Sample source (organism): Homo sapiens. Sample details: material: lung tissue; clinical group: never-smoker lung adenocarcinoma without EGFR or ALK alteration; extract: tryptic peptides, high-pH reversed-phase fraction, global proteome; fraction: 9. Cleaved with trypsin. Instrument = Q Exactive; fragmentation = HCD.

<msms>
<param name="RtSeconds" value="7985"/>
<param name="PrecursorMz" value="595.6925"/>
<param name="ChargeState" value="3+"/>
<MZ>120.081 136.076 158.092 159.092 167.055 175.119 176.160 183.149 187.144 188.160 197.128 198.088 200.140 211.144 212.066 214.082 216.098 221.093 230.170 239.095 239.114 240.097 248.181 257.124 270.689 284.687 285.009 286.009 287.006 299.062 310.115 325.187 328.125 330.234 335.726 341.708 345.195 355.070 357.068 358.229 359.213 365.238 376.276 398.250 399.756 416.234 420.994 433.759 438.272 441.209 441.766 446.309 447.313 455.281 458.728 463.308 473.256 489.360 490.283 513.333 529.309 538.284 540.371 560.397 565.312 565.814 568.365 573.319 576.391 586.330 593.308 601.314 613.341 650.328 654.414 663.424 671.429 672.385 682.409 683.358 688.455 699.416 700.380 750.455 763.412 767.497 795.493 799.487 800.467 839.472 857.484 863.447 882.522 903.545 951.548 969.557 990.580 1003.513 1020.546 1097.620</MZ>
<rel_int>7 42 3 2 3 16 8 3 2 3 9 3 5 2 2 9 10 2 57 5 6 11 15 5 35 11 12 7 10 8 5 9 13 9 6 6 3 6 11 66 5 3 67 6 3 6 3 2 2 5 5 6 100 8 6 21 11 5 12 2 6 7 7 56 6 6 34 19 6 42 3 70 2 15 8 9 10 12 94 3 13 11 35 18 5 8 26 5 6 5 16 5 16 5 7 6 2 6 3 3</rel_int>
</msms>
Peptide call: [+229.1629]-QPINISSQQLAK[+229.1629] (very high, 99%)
PTMs: a TMT 6/10/11-plex tag on the N-terminus and a TMT 6/10/11-plex tag on K12
Calculated monoisotopic mass: 1784.0562 Da
Precursor mass error: -0.3 ppm
Matched intensity: 46%
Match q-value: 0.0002
From protein: Carbonic anhydrase 13 (CA13, Q8N1Q1)
Order not shown by the fragments: none
Marked peaks: 376.276: y1 | 447.313: y2 | 560.397: y3 | 688.455: y4 | 903.545: y6 | 990.580: y7 | 358.229: b1 | 455.281: b2 | 568.365: b3 | 682.409: b4 | 795.493: b5 | 882.522: b6 | 969.557: b7 | 1097.620: b8 | 671.429: y4-NH3 | 799.487: y5-NH3 | 951.548: b7-H2O | 330.234: a1 | 540.371: a3 | 654.414: a4 | 767.497: a5 | 325.187: internal PIN | 438.272: internal PINI | 230.170: intact tag